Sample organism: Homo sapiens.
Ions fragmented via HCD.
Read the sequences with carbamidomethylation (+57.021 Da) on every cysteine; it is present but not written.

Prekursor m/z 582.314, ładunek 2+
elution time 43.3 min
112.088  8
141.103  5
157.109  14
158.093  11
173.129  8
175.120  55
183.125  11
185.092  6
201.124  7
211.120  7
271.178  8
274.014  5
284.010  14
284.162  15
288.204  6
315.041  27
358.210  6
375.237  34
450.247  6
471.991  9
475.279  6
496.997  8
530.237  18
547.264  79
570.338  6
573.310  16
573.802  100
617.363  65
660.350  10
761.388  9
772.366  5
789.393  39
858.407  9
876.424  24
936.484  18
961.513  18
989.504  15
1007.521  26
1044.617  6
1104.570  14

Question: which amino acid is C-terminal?
It is arginine (R).

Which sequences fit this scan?
RAFGDLESLR
Probability: 99%

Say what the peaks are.
Imm-R-NH3 = 112.088; y1-H2O+ = 157.109; y1-NH3+ = 158.093; int SL-CO = 173.129; y1+ = 175.120; int SL = 201.124; b2-NH3+ = 211.120; y2-NH3+ = 271.178; y2+ = 288.204; y3-NH3+ = 358.210; y3+ = 375.237; b5-NH3+ = 530.237; b5+ = 547.264; precursor-H2O++ = 573.310; precursor-NH3++ = 573.802; y5+ = 617.363; b6+ = 660.350; b7-NH3+ = 772.366; b7+ = 789.393; b8-H2O+ = 858.407; b8+ = 876.424; y8+ = 936.484; a9+ = 961.513; b9+ = 989.504; y9+ = 1007.521

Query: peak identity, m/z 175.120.
At m/z 175.120 the ion is y1+, which denotes the last residue (R), charge 1+.

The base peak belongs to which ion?
m/z 573.802 represents precursor-NH3++, namely the whole peptide after loss of ammonia.